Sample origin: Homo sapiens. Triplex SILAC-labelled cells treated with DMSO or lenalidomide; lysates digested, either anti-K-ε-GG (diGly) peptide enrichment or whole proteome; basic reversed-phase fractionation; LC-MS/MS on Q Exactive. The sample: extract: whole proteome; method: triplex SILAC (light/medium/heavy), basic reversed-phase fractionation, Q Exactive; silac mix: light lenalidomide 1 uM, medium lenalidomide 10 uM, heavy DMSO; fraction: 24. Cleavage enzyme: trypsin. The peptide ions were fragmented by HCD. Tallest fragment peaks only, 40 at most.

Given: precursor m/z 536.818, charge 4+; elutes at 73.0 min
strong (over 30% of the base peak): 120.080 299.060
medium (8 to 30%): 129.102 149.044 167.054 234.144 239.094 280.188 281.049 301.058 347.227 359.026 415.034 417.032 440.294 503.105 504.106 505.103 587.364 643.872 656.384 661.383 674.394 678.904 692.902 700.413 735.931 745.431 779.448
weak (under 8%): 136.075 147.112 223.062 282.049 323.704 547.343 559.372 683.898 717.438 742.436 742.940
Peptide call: IRGLFSAITRPTAVNSLISK
Chance of being right: 0.99
Mods: none
Chemical formula: C96H166N28O27
Calculated monoisotopic mass: 2143.2477 Da
Explained intensity: 50%
Bond coverage: 11 of 19
Taxon: Homo sapiens
Observed mass: 2143.243 Da
Residues the ladder does not order: I1-L4, T9-A13, S16-L17
Assigned peaks: F immonium 120.080, y12^2 643.872, y13^2 700.413, b13^2 692.902, y2 234.144, b7 745.431, y6 661.383, y14^2 735.931, b5 587.364, y3 347.227, b6 674.394, y1-H2O 129.102, b6-H2O 656.384, b4 440.294, y15^2 779.448, y5 547.343, b14^2 M+1 742.940, b14^2 742.436, a5 559.372, y1 147.112, a7 717.438, b13-H2O^2 683.898